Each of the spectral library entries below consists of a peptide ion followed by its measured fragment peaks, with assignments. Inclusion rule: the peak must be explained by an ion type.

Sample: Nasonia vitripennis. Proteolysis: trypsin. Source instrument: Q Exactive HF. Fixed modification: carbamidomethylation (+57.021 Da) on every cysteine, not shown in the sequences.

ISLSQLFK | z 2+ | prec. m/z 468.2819
-----
(84.045;582) [imm Q-17]
(84.081;804) [imm K-17]
(86.097;9999) [imm L/I]
(101.071;385) [imm Q]
(120.081;1972) [imm F]
(129.102;1177) [y1-18]
(130.086;460) [y1-17]
(147.112;978) [y1]
(173.128;1499) [a2]
(183.113;479) [b2-18]
(201.123;1478) [b2]
(216.096;179) [int SQ]
(242.150;100) [int QL]
(294.180;538) [y2]
(311.172;108) [int LSQ-18]
(329.183;473) [int LSQ]
(407.264;350) [y3]
(416.214;105) [int SLSQ]
(622.356;790) [y5]
(735.437;762) [y6]
(822.469;1020) [y7]
-----
Est. probability: 99%